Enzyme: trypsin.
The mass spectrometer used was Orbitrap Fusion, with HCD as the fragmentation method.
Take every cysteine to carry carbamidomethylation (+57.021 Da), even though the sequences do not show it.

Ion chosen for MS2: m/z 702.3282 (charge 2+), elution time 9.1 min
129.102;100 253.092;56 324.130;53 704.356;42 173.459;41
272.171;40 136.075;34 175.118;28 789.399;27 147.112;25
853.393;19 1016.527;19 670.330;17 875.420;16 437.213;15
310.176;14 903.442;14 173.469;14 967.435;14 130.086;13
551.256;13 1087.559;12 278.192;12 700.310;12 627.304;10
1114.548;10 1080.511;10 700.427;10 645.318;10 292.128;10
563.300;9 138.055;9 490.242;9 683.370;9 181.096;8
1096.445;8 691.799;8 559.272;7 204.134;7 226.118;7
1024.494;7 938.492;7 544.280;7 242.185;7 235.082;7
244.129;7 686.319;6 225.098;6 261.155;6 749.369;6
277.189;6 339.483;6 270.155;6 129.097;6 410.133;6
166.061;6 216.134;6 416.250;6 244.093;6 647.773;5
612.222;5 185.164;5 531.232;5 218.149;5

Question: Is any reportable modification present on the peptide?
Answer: Yes. The peptide carries the following: oxidation on M11.

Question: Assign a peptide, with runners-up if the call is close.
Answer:
- DHALNPEHPAM[+15.9949]R - very strong

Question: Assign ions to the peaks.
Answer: {"y1": 175.118, "y4": 490.242, "y5": 627.304, "y7": 853.393, "y8": 967.435, "y9": 1080.511, "b2": 253.092, "b3": 324.130, "b4": 437.213, "b5": 551.256, "y5-CH4SO": 563.300, "y7-CH4SO": 789.399, "y8-CH4SO": 903.442, "y9-CH4SO": 1016.527, "y10-CH4SO": 1087.559, "b2-H2O": 235.082, "a2": 225.098, "parent-CH4SO++": 670.330}

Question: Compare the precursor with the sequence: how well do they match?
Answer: The error is +0.5 ppm, given a calculated m/z of 702.3279.

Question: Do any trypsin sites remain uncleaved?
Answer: None were missed.